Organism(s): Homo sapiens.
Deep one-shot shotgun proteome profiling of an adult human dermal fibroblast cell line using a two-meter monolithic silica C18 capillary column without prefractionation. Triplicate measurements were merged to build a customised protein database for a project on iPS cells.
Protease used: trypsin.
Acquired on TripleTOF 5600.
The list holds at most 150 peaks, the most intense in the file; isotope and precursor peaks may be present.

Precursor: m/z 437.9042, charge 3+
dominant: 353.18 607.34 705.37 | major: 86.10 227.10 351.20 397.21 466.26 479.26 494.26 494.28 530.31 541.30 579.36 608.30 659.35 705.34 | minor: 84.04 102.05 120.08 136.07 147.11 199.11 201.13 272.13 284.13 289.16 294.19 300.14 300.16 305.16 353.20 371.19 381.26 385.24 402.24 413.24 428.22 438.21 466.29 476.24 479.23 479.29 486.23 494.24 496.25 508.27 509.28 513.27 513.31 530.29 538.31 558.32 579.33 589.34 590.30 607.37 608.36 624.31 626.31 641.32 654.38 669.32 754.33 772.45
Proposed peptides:
- LPEGPLPEGAGFK	90%
Elemental formula: C61H94N14O18
Precursor mass error: +2.8 ppm
Explained intensity: 46%
Observed mass: 1310.691 Da
Order taken from the database: L1-G4, G9-A10, G11-F12
Assignments: 84.04: immonium E-H2O | 86.10: immonium L/I | 120.08: immonium F | 147.11: y1+ | 199.11: internal PE-CO | 227.10: internal PE | 351.20: y3+ | 353.18: y7++ | 397.21: b4+ | 479.26: y5+ | 494.26: b5+ | 589.34: b6-H2O+ | 590.30: y6-H2O+ | 607.34: b6+ | 608.30: y6+ | 705.37: y7+